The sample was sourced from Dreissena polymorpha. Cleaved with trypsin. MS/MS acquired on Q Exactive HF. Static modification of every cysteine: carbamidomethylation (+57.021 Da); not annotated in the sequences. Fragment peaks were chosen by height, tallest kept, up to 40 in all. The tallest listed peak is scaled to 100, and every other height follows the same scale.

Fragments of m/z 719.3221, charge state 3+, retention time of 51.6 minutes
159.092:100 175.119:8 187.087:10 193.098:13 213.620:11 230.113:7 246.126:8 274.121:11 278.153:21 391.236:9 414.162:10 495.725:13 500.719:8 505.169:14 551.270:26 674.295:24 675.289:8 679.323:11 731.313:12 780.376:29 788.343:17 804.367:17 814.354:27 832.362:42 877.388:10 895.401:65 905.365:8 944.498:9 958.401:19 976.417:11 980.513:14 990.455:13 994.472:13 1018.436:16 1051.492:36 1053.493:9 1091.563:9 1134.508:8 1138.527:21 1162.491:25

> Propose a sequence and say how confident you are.
ICREDGTWSGVDTQCIMK (prob. 0.99)

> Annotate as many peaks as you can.
159.092 is imm. W; 895.401 is y7; 832.362 is b7; 1051.492 is y9; 780.376 is y6; 814.354 is b7-H2O; 551.270 is y4; 1162.491 is b10; 674.295 is b5; 278.153 is y2; 1138.527 is y10; 804.367 is a7; 1018.436 is b8; 505.169 is int(DTQC); 994.472 is y8; 731.313 is b6; 679.323 is y5; 274.121 is b2; 877.388 is y7-H2O; 391.236 is y3; 246.126 is a2; 500.719 is b8-H2O(2+); 230.113 is int(TQ)

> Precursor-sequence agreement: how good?
From the calculated m/z, 719.3238, an error of -2.4 ppm follows.

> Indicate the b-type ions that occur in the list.
b2, b5, b6, b7, b8 and b10.

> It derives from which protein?
Sushi, von Willebrand factor type A, EGF and pentraxin domain-containing protein 1 (DPMN_082738, A0A9D3Y9T2), residues 420 to 437.

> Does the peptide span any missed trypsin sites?
Yes, 1; the enzyme did not cut after R3.